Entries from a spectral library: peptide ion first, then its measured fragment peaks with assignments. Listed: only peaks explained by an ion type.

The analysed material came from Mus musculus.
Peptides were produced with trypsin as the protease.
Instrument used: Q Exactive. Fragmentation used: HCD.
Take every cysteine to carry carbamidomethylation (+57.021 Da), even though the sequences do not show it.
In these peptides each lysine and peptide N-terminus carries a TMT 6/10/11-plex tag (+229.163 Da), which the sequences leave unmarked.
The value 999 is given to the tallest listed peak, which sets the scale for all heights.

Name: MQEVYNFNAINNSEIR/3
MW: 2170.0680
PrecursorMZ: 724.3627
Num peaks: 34
101.071 108 immonium Q
102.055 78 immonium E
120.081 872 immonium F
136.075 954 immonium Y
158.092 103 y1-NH3+
175.119 300 y1+
186.087 77 int. NA
229.092 67 int. NN
230.170 310 tag ion
234.123 91 int. NF-CO
262.118 159 int. NF
271.176 68 y2-NH3+
278.113 213 int. YN
288.202 286 y2+
333.155 57 int. FNA
333.215 50 a1+
361.210 166 b1+
489.268 223 b2+
504.277 83 y4+
590.315 170 a3+
618.311 999 b3+
689.383 138 a4+
715.335 115 y6-NH3+
717.378 839 b4+
732.362 515 y6+
845.445 314 y7+
852.449 50 a5+
880.441 314 b5+
916.483 217 y8+
966.489 49 a6+
994.484 365 b6+
1013.497 57 y9-NH3+
1030.522 222 y9+
1177.593 63 y10+
Estimated confidence: 99%

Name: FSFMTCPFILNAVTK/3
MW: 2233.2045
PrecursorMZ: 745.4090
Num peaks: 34
104.053 229 immonium M
120.081 230 immonium F
133.043 431 immonium C(cam)
158.092 70 int. NA-CO
186.087 110 int. NA
201.123 47 int. VT
217.133 793 int. PF-CO
228.134 144 int. LN
230.170 766 tag ion
245.128 364 int. PF
299.170 106 int. LNA
358.211 111 int. PFI
376.275 694 y1+
377.238 85 b1+
405.158 85 int. CPF
464.270 118 b2+
477.322 999 y2+
576.391 538 y3+
583.343 57 a3+
611.338 423 b3+
647.427 286 y4+
714.383 54 a4+
742.378 411 b4+
761.471 340 y5+
815.428 48 a5+
825.414 251 b5-H2O+
843.425 360 b5+
857.527 75 y6-NH3+
874.554 224 y6+
975.461 253 a6+
985.445 114 b6-H2O+
1003.455 717 b6+
1219.582 111 a8+
1247.576 220 b8+
Estimated confidence: 99%